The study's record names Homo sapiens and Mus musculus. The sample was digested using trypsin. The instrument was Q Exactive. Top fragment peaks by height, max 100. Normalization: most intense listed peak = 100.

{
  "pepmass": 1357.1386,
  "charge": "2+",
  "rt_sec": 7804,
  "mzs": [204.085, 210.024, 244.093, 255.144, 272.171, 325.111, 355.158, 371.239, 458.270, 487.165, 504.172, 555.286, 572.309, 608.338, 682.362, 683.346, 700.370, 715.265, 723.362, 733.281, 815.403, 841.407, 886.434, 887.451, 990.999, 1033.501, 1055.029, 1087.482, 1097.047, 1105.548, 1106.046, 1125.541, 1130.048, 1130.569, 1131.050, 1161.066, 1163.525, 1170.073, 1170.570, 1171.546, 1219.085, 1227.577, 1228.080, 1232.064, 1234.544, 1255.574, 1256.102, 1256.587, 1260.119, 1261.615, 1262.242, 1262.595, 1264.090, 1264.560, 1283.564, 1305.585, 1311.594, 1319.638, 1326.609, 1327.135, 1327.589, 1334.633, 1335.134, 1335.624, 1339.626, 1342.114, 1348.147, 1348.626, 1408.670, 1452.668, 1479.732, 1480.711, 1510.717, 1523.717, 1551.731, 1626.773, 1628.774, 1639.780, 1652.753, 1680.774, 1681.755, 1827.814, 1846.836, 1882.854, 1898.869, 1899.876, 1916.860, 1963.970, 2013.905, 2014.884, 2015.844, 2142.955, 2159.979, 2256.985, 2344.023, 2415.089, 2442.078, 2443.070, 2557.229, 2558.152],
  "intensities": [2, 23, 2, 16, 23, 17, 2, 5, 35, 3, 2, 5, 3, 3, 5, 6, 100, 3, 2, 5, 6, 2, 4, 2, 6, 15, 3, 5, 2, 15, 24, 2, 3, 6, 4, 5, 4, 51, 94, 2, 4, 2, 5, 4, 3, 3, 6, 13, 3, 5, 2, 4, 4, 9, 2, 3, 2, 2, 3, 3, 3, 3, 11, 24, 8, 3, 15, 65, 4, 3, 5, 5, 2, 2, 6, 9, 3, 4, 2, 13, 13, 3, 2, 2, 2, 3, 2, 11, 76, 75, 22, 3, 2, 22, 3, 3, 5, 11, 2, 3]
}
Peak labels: [(244.09, "internal DQ"), (255.14, "y_2-NH3"), (272.17, "y_2"), (371.24, "y_3"), (458.27, "y_4"), (504.17, "b_5"), (555.29, "y_5-NH3"), (572.31, "y_5"), (682.36, "y_6-H2O"), (683.35, "y_6-NH3"), (700.37, "y_6"), (715.27, "b_7-H2O"), (733.28, "b_7"), (815.40, "y_7"), (886.43, "y_8"), (991.00, "y_17²⁺"), (1033.50, "y_9"), (1055.03, "y_18²⁺"), (1087.48, "b_10"), (1097.05, "y_19-NH3²⁺"), (1105.55, "y_19²⁺"), (1106.05, "y_19²⁺+i"), (1161.07, "y_20-H2O²⁺"), (1163.53, "b_21-NH3²⁺"), (1170.07, "y_20²⁺"), (1170.57, "y_20²⁺+i"), (1219.09, "y_21-NH3²⁺"), (1227.58, "y_21²⁺"), (1228.08, "y_21²⁺+i"), (1234.54, "b_11"), (1256.10, "y_22²⁺"), (1261.62, "y_11"), (1305.59, "b_12"), (1348.15, "precursor-H2O²⁺"), (1348.63, "precursor-NH3²⁺"), (1408.67, "y_12"), (1452.67, "b_13"), (1479.73, "y_13"), (1523.72, "a_14"), (1551.73, "b_14"), (1626.77, "y_14"), (1680.77, "b_15"), (1827.81, "b_16"), (1898.87, "b_17"), (1899.88, "b_17+i"), (1963.97, "y_17-NH3"), (2013.91, "b_18"), (2442.08, "b_22"), (2443.07, "b_22+i")]
Candidate sequences: {"MAGDETQPTRFAFVEFADQNSVPR": 0.99}
Mods: none; Formula: C118H177N33O39S; Share of listed intensity explained: 67%; Bonds covered: 19 of 23; Measured neutral mass: 2712.263 Da